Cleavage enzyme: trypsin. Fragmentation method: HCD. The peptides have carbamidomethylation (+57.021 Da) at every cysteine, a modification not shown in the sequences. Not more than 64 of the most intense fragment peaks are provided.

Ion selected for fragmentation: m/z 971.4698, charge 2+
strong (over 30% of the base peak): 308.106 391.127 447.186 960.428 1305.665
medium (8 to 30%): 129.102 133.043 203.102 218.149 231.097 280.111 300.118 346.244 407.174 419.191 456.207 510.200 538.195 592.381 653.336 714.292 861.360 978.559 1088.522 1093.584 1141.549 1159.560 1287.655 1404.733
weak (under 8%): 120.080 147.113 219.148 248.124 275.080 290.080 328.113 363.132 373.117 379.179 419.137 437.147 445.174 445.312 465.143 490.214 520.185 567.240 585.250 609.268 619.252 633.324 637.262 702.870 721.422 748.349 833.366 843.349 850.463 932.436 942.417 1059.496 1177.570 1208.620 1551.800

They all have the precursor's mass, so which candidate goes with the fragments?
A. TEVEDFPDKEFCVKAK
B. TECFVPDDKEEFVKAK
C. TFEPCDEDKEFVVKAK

Best fit: B
Series b and y, matched ions: 5 for A, 19 for B and 4 for C.

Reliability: firm
Peak assignments: y11 (1305.665) | b3 (391.127) | CF internal (308.106) | imm. C(cam) (133.043) | CF-CO internal (280.111) | b2 (231.097) | b4 (538.195) | a4 (510.200) | y1-H2O (129.102) | CFV internal (407.174) | y2 (218.149) | PDDKEE internal (714.292) | a2 (203.102) | y11²⁺ (653.336) | y3 (346.244) | PDDK internal (456.207) | y11-H2O (1287.655) | y12 (1404.733) | y8 (978.559) | y9 (1093.584) | y5 (592.381) | y6 (721.422) | PDDKE internal (585.250) | a5 (609.268) | b4-H2O (520.185) | b5 (637.262) | y13 (1551.800) | a3 (363.132) | b5-H2O (619.252) | PDD internal (328.113) | y4 (445.312) | y7 (850.463) | ECF internal (437.147) | ECF-H2O internal (419.137) | EC internal (290.080) | b3-H2O (373.117) | y1 (147.113) | imm. F (120.080) | y10 (1208.620) | y12²⁺ (702.870)